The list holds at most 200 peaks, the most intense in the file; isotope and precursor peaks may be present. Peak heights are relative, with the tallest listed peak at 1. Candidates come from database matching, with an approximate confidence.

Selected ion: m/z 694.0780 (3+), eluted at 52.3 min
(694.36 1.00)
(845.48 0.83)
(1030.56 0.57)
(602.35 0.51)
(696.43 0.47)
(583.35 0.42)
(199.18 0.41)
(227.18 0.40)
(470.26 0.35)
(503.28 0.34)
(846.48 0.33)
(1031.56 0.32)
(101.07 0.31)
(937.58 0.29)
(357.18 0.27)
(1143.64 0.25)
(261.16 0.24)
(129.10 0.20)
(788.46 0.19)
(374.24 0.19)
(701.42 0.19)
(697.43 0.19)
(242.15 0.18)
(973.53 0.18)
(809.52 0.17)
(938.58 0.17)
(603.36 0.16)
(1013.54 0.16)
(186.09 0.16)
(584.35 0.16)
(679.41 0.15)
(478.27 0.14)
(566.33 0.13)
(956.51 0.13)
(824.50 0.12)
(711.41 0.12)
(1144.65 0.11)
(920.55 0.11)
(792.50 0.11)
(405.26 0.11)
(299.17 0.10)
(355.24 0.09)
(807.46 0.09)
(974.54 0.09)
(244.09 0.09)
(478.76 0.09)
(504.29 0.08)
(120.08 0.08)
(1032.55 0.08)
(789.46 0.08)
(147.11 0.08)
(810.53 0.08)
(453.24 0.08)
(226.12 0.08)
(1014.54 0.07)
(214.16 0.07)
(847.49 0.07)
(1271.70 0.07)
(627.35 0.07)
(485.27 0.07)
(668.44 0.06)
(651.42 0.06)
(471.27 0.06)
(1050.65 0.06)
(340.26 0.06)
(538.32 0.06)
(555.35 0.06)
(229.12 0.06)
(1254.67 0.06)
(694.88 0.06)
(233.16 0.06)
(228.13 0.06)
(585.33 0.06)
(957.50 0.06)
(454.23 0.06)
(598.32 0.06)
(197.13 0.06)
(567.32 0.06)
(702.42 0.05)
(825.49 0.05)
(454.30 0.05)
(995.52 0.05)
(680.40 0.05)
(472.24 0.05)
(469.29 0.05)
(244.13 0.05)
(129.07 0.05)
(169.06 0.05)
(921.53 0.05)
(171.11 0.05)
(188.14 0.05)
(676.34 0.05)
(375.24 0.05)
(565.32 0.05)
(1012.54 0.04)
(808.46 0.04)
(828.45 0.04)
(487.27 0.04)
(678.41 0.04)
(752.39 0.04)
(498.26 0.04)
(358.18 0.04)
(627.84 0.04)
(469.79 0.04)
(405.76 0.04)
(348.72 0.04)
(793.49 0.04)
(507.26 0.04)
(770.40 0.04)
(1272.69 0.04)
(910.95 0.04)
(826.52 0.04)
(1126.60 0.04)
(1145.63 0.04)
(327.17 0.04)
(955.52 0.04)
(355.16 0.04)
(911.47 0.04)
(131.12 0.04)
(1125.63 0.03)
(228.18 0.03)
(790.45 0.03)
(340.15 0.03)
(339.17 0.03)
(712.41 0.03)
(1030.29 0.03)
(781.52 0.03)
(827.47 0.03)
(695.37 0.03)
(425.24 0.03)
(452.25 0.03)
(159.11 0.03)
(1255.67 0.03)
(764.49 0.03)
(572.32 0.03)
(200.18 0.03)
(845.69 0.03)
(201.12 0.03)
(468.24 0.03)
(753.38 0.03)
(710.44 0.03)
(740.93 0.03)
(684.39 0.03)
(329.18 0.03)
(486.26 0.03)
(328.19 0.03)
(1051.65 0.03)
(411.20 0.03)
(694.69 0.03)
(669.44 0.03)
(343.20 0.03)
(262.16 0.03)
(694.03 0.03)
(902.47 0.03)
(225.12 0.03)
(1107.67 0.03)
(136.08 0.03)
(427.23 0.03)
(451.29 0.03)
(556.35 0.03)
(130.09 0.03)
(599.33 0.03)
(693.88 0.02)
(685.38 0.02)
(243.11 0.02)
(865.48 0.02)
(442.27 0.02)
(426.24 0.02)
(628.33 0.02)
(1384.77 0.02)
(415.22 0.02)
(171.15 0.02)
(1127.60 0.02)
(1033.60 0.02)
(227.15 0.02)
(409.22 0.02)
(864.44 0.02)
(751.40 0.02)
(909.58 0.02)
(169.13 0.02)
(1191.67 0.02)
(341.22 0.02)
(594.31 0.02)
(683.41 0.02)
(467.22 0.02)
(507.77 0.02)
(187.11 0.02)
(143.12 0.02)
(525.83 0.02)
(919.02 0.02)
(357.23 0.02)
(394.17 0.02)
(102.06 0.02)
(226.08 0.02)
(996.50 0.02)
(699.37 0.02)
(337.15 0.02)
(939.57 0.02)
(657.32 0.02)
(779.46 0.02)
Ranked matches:
* LLINELLQLGQGSVVELNK | high
Modified residues: none; Monoisotopic mass: 2079.1940 Da; Error: +8.7 ppm; Share of listed intensity explained: 69%; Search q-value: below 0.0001; From protein: Flagellar motor switch protein FliN (fliN, Q72G17); Protein positions: 107-125; Protein's organism: Nitratidesulfovibrio vulgaris; Precursor neutral mass: 2079.212 Da; Order not fixed by the main ion series: none
Interpreted peaks:
101.07: Q immonium
102.06: E immonium
129.10: y(1)-H2O
130.09: y(1)-NH3
143.12: internal-LG-CO
147.11: y(1)
159.11: internal-SV-CO
171.11: internal-LG
186.09: internal-GQ
187.11: internal-SV
199.18: a(2)
200.18: a(2) isotope
201.12: internal-VE-CO
214.16: internal-LQ-CO
226.08: internal-NE-H2O
227.18: b(2)
228.13: internal-IN
228.18: b(2) isotope
229.12: internal-VE
242.15: internal-LQ
244.09: internal-NE
244.13: y(2)-NH3
261.16: y(2)
262.16: y(2) isotope
299.17: internal-QLG
339.17: internal-INE-H2O
340.26: b(3)
341.22: internal-LIN
343.20: internal-GSVV
355.24: internal-LLQ
357.18: internal-INE
374.24: y(3)
375.24: y(3) isotope
454.30: b(4)
470.26: internal-LINE
471.27: internal-LINE isotope
478.27: y(9)-H2O 2+
478.76: y(9)-H2O 2+ isotope
485.27: y(4)-H2O
486.26: y(4)-NH3
487.27: y(9) 2+
503.28: y(4)
504.29: y(4) isotope
507.26: y(10)-NH3 2+
566.33: b(5)-NH3
572.32: y(11) 2+
583.35: b(5)
584.35: b(5) isotope
585.33: y(5)-NH3
602.35: y(5)
603.36: y(5) isotope
627.35: y(12)-H2O 2+
627.84: y(12)-H2O 2+ isotope
679.41: b(6)-NH3
683.41: y(6)-H2O
684.39: y(6)-NH3
696.43: b(6)
697.43: b(6) isotope
701.42: y(6)
740.93: y(14)-NH3 2+
781.52: a(7)
788.46: y(7)
789.46: y(7) isotope
792.50: b(7)-NH3
809.52: b(7)
810.53: b(7) isotope
827.47: y(8)-H2O
828.45: y(8)-NH3
845.48: y(8)
846.48: y(8) isotope
909.58: a(8)
920.55: b(8)-NH3
937.58: b(8)
938.58: b(8) isotope
955.52: y(9)-H2O
956.51: y(9)-NH3
973.53: y(9)
974.54: y(9) isotope
1012.54: y(10)-H2O
1013.54: y(10)-NH3
1014.54: y(10)-NH3 isotope
1030.56: y(10)
1031.56: y(10) isotope
1125.63: y(11)-H2O
1143.64: y(11)
1144.65: y(11) isotope
1254.67: y(12)-NH3
1255.67: y(12)-NH3 isotope
1271.70: y(12)
1272.69: y(12) isotope

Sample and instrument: The study's record names Nitratidesulfovibrio vulgaris str. Hildenborough and Methanococcus maripaludis S2. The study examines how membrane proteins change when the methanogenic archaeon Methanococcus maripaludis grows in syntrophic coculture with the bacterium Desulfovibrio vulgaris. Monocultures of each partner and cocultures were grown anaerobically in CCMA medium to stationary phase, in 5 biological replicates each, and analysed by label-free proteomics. The sample: material: whole cells; medium: CCMA medium, anaerobic, 37 °C; time: stationary phase. Digestion: trypsin. Precursors were fragmented using HCD; instrument: Orbitrap Exploris 480.